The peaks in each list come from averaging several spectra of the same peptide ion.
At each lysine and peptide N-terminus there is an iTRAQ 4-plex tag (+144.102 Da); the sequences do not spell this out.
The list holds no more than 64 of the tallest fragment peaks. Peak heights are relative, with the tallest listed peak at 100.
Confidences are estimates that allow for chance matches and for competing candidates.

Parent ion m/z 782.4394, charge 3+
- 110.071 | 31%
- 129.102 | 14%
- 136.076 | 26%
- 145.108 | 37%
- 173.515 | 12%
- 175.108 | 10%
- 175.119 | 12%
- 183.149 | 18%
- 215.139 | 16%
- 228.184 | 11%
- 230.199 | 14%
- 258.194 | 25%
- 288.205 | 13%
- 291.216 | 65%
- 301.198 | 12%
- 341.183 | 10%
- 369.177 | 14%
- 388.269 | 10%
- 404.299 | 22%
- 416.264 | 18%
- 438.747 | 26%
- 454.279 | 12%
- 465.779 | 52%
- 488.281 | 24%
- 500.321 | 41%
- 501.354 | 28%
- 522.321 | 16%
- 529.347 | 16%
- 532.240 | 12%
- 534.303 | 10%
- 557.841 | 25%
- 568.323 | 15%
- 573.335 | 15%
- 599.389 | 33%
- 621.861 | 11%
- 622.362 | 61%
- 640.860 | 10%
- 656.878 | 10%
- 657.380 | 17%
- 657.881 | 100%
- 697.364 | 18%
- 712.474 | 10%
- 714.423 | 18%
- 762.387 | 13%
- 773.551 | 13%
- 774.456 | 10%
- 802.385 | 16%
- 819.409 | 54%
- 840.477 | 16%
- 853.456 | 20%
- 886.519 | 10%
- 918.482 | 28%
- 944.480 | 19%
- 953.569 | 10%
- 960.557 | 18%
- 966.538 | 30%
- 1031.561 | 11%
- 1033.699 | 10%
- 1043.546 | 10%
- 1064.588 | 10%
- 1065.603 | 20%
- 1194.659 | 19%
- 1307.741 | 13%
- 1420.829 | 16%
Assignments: 291.22 -> y_1 | 534.30 -> y_3 | 762.39 -> y_5 | 819.41 -> y_6 | 918.48 -> y_7 | 1031.56 -> y_8 | 258.19 -> b_1 | 465.78 -> b_6++ | 522.32 -> b_7++ | 557.84 -> b_8++ | 622.36 -> b_9++ | 657.88 -> b_10++ | 714.42 -> b_11++ | 802.39 -> y_6-NH3 | 840.48 -> b_14-H2O++ | 230.20 -> a_1 | 145.11 -> cleaved tag
Putative peptide: IDLKGDIAEALVGNNNEK 0.99
Formula: C93[13C]9H173N26[15N]3O33
Calculated monoisotopic mass: 2344.2964 Da
Share of listed intensity explained: 42%

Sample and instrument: This one is from Plasmodium falciparum. Fragmented by HCD.